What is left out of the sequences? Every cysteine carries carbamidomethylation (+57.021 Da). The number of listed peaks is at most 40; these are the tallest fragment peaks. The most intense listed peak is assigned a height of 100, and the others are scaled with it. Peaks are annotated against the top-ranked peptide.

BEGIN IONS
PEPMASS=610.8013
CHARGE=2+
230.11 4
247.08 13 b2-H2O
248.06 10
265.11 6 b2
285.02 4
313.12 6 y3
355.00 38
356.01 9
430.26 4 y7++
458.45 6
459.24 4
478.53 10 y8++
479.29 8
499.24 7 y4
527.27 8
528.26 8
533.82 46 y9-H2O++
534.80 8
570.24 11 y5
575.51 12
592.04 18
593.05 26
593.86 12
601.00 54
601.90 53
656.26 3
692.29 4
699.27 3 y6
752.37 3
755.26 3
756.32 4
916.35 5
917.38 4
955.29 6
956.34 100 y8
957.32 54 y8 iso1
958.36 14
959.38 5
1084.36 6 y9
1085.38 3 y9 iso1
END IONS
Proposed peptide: K(+8)QPCEAWAGR(+10)
Posterior probability: 99%
Source protein: Interferon-induced GTP-binding protein Mx2 (MX2, P20592); Protein positions: 161-170; Species: Homo sapiens; Residues whose order the peaks leave open: A8-R10

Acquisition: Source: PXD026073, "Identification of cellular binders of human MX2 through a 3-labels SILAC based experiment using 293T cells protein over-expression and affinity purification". Species: Homo sapiens. SILAC-labelled 293T cells transfected with tagged constructs; streptavidin affinity purification; pooled samples on SDS-PAGE, in-gel trypsin digestion; nanoLC C18 reversed phase, Orbitrap Velos Pro, data-dependent Top20 CID. Sample details: strain: 293T; material: cell lysate; extract: streptavidin affinity purification. Protein digestion was performed with trypsin. The measurements were made on LTQ Orbitrap Velos. Low-resolution MS/MS; allow 0.5 m/z on fragment masses.